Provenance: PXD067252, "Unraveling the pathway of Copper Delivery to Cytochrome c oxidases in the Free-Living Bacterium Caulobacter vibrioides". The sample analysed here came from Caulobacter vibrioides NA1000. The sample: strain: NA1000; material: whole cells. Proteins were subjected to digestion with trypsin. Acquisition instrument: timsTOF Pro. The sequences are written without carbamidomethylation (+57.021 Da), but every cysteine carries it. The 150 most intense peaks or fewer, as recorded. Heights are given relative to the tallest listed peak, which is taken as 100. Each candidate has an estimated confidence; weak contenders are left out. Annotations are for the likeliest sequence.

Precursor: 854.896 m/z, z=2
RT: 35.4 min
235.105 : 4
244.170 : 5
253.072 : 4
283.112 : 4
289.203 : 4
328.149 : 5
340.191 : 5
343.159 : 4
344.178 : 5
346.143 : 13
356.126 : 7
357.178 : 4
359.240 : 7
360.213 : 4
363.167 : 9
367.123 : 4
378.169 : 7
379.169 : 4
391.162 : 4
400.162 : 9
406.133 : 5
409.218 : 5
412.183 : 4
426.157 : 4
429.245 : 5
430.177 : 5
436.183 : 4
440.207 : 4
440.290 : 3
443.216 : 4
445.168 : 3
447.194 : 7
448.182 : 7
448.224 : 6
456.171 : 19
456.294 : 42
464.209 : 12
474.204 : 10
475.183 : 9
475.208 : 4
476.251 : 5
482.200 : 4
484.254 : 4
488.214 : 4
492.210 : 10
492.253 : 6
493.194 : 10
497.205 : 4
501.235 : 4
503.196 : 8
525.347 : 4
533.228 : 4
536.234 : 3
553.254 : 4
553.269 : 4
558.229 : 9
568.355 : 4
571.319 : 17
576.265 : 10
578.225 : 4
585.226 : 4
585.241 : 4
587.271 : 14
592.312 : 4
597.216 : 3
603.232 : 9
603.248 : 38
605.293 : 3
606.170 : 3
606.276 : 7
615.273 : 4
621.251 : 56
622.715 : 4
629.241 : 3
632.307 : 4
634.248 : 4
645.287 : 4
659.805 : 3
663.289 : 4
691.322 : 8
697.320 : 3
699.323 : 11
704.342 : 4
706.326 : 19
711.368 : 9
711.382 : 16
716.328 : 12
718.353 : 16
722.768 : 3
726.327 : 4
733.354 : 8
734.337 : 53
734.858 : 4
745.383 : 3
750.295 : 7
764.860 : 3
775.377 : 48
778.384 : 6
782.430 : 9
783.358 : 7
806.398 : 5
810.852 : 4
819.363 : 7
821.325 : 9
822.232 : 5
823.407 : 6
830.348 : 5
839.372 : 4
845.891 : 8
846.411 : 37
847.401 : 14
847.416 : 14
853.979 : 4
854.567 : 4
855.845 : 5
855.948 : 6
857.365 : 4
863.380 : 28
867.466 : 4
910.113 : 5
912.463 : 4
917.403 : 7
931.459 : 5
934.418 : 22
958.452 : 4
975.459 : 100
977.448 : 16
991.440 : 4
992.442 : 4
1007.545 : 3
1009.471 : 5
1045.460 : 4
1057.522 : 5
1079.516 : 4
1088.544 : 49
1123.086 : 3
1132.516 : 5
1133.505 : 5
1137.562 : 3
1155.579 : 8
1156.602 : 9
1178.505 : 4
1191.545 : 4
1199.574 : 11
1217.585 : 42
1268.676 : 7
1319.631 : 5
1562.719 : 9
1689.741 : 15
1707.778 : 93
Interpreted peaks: 359.24 -> y3 +ALR | 456.29 -> y4 +P | 571.32 -> y5 +D | 718.35 -> y6 +M[+15.9949] | 775.38 -> y7 +G | 846.41 -> y8 +A | 975.46 -> y9 +E | 1088.54 -> y10 +I | 1217.59 -> y11 +E | 733.35 -> y13++ +FT | 391.16 -> b4 | 492.21 -> b5 +T | 621.25 -> b6 +E | 734.34 -> b7 +I | 863.38 -> b8 +E | 934.42 -> b9 +A | 991.44 -> b10 +G | 711.38 -> y7-CH4SO | 1199.57 -> y11-H2O | 1562.72 -> y14-H2O | 474.20 -> b5-H2O | 603.25 -> b6-H2O | 716.33 -> b7-H2O | 363.17 -> a4 | 845.89 -> prec-H2O++ | 378.17 -> internal-FTE | 443.22 -> internal-EIEA | 493.19 -> internal-DFTE | 379.17 -> internal-FTE iso1 | 475.21 -> b5-H2O iso1 | 847.42 -> y8 iso1 | 992.44 -> b10 iso1
Leading candidate: GADFTEIEAGM[+15.9949]DPALR
Posterior probability: 0.99
Monoisotopic mass: 1707.7774 Da; Share of listed intensity explained: 48%; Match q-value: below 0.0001; Neutral mass: 1707.777 Da